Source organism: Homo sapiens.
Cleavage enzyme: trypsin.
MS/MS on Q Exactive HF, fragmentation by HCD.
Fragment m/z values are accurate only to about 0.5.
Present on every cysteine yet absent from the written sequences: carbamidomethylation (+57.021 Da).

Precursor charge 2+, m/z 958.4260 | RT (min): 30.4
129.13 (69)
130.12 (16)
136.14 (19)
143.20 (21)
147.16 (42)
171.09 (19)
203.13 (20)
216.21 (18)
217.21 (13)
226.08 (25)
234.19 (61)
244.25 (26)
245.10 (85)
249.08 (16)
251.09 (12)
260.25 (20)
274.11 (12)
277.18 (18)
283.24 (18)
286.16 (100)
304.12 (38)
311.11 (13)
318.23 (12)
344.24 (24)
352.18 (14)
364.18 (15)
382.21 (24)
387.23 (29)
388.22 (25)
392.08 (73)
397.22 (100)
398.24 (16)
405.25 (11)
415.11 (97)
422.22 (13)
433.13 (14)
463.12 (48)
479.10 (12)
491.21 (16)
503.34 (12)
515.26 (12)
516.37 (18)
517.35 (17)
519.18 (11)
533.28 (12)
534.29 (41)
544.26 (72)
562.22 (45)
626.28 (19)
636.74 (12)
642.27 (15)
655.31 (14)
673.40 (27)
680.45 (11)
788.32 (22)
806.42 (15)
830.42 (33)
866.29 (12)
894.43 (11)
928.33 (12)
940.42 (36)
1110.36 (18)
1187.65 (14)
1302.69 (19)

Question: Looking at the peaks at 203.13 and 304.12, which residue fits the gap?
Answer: The distance between the peaks is 100.99, which fits the residue mass of threonine (T), 101.05.

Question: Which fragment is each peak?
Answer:
mz,ion
129.13,y1-H2O
136.14,Y immonium
147.16,y1
203.13,b2
260.25,y2
286.16,b3-H2O
304.12,b3
433.13,b4-H2O
503.34,y4
806.42,y7
866.29,b7
1110.36,b9
1187.65,y10
1302.69,y11

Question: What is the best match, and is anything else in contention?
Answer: SDTFYDHEDTTTDKLK
Estimated confidence: firm
Lower-ranked matches: n/a

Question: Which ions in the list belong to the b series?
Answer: b2, b3, b7 and b9.